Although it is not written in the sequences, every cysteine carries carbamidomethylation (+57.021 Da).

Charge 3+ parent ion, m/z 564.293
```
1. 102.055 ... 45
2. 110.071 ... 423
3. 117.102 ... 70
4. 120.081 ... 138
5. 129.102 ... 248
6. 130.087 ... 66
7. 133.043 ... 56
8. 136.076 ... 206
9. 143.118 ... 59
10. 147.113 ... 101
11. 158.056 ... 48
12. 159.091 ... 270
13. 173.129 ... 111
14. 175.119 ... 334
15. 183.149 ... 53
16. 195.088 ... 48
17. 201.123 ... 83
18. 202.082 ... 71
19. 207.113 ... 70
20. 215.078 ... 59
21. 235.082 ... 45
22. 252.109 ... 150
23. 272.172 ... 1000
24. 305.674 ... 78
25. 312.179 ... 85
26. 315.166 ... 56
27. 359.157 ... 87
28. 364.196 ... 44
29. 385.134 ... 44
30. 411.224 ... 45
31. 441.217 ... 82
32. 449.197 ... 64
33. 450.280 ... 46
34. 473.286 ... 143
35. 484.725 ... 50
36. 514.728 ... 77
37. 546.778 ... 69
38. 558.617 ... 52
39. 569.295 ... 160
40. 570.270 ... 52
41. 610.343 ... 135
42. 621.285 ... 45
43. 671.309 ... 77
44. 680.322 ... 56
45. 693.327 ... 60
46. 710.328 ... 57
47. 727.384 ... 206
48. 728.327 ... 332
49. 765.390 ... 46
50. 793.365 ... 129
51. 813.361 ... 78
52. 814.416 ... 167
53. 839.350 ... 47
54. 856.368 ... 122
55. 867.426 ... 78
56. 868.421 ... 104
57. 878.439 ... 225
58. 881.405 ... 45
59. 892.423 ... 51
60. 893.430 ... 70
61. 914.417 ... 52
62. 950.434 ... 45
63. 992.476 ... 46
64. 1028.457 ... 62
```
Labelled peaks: 175.119 is y(1); 473.286 is y(4); 610.343 is y(5); 305.674 is y(5)(2+); 881.405 is b(7); 441.217 is b(7)(2+); 484.725 is b(8)(2+); 950.434 is b(8)-H2O; 693.327 is b(12)-H2O(2+); 558.617 is parent-NH3(3+); 102.055 is immonium E; 110.071 is immonium H
Putative IDs:
* HIRDETESLHNALR (prob. 90%)
Mods: none; Formula: C70H115N25O24; Monoisotopic mass: 1689.8547 Da; Intensity explained: 20%; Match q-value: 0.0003; Protein: Rootletin-like coiled-coil domain-containing protein (DPMN_119769, A0A9D4GJU7); Position in protein: 359-372; Residues the ladder does not order: H1-E7, N11-L13

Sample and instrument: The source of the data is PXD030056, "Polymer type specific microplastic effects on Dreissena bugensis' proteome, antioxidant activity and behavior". The sample was prepared from Dreissena rostriformis bugensis. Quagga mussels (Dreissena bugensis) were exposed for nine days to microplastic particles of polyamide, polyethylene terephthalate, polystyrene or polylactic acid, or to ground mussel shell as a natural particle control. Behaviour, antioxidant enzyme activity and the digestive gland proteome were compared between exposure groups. Sample conditions: material: digestive gland. Cleavage enzyme: trypsin. The instrument was Q Exactive HF-X.